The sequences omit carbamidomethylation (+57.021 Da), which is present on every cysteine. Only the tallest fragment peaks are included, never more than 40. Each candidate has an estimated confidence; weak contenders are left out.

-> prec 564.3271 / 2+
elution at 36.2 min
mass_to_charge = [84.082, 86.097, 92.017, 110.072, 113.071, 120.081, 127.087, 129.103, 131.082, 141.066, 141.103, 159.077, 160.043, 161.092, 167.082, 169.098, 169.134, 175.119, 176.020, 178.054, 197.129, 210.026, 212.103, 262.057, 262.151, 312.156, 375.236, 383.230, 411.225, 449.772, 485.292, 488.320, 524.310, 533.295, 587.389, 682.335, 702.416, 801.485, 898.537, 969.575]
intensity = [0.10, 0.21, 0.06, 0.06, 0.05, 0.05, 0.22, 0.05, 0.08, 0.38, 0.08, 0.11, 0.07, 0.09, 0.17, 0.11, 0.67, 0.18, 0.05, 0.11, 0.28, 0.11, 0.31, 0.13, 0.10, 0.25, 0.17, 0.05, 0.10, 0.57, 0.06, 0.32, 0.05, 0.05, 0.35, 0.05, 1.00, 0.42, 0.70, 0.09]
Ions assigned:
175.119	y1 +R
262.151	y2 +S
375.236	y3 +L
488.320	y4 +I
587.389	y5 +V
702.416	y6 +D
801.485	y7 +V
898.537	y8 +P
449.772	y8^2
969.575	y9 +A
485.292	y9^2
159.077	b2 +GT
141.066	b2-H2O
212.103	b3-H2O
131.082	a2
141.103	internal AP-CO
169.098	internal AP
169.134	internal PV-CO
197.129	internal PV
312.156	internal PVD
411.225	internal PVDV
524.310	internal PVDVI
86.097	L/I immonium
Proposed sequence: GTAPVDVILSR
Probability: 99%
Modified residues: none; Cleavages seen: 9 of 10; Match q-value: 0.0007; Protein: Haemolysin-type calcium binding-related domain-containing protein (NITINOP_3209, A0A0S4KVM6); Residues whose order the peaks leave open: G1-T2

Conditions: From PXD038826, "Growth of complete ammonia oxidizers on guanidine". Species: Candidatus Nitrospira inopinata. The enzyme used for digestion was trypsin. Acquisition details: instrument Q Exactive HF, fragmentation HCD.